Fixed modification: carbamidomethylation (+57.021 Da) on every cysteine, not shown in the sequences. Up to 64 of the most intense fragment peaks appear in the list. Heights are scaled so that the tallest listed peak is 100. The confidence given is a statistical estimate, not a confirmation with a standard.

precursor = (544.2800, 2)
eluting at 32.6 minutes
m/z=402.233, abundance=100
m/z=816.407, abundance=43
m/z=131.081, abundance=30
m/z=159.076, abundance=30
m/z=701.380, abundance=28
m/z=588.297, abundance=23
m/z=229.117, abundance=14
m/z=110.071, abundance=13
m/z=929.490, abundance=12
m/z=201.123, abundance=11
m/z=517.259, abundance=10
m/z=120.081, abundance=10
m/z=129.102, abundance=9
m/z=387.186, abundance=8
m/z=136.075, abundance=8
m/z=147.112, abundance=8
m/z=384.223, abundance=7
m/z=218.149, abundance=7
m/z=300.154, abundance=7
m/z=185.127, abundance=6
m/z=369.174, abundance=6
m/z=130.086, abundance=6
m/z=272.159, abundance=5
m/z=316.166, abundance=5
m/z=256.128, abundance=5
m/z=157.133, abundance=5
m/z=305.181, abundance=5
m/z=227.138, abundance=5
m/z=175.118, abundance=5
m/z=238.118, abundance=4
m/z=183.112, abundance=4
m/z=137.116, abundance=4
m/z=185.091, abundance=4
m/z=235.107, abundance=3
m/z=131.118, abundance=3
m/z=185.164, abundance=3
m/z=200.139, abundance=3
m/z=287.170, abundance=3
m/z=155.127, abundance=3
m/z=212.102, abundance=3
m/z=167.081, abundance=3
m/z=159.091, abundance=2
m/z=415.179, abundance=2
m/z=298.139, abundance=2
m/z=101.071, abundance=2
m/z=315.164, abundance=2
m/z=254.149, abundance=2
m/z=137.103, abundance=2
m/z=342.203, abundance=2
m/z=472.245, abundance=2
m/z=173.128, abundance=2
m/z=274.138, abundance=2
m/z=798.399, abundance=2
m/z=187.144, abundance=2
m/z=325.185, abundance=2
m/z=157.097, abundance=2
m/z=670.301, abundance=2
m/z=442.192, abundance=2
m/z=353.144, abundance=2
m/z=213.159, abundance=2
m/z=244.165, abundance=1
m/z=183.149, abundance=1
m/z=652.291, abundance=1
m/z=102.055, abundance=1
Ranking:
1) SALDLADPSAK: very likely, 90%
Formula: C46H78N12O18 | Theoretical neutral mass: 1086.5557 Da | Explained intensity: 80% | Backbone bonds with an ion: 9 of 10 | Protein match: Poly [ADP-ribose] polymerase tankyrase-1 (TNKS, O95271) | Species: Homo sapiens | Order not shown by the fragments: S1-A2
Ions assigned:
147.112  y1+ +K
218.149  y2+ +A
305.181  y3+ +S
402.233  y4+ +P
517.259  y5+ +D
588.297  y6+ +A
701.380  y7+ +L
816.407  y8+ +D
929.490  y9+ +L
159.076  b2+ +SA
272.159  b3+ +L
387.186  b4+ +D
129.102  y1-H2O+
130.086  y1-NH3+
200.139  y2-H2O+
201.123  y2-NH3+
287.170  y3-H2O+
384.223  y4-H2O+
798.399  y8-H2O+
254.149  b3-H2O+
369.174  b4-H2O+
131.081  a2+
244.165  a3+
157.097  int PS-CO
157.133  int AL-CO
167.081  int PS-H2O
185.091  int PS
185.127  int AL
229.117  int LD
238.118  int PSA-H2O
256.128  int PSA
300.154  int ALD
342.203  int LDL
415.179  int DLAD

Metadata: Taxonomy: Homo sapiens. Conditions of this sample: strain: HEK293; material: cells; extract: total proteome; method: SILAC labelling; fraction: 11. The protein sample was treated with trypsin for digestion. Fragmentation was done with HCD.